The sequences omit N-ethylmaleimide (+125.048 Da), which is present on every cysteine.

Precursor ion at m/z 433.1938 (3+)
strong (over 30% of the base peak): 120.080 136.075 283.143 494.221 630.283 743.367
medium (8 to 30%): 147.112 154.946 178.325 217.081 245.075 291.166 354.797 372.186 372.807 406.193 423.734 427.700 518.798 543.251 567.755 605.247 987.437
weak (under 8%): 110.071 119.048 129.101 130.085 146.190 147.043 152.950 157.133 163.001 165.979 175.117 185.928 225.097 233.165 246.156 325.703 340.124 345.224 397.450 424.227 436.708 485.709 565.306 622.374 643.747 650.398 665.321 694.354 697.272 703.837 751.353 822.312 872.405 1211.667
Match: YFDEISHDSGK 99%
Modifications: none; Monoisotopic mass: 1296.5622 Da; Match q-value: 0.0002; Neutral mass: 1296.560 Da; Stretches of unproven order: S9-G10
Assignments: 110.071 immonium H; 120.080 immonium F; 129.101 y1-H2O; 130.085 y1-NH3; 136.075 immonium Y; 147.112 y1; 217.081 int. DE-CO; 225.097 int. SH; 245.075 int. DE; 283.143 a2; 291.166 y3; 340.124 int. SHD; 372.186 y7++; 406.193 y4; 427.700 y8-H2O++; 436.708 y8++; 485.709 y9-NH3++; 494.221 y9++; 543.251 y5; 567.755 y10++; 630.283 y6; 743.367 y7; 872.405 y8; 987.437 y9

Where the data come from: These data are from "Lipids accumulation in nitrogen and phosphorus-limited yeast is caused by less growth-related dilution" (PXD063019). Species in the dataset: Yarrowia lipolytica and Rhodotorula toruloides. Recorded for this sample: strain: IFO0880; material: cells; method: label-free data-dependent acquisition, Orbitrap Fusion Lumos. Protease for the digest: trypsin. Fragmentation: HCD.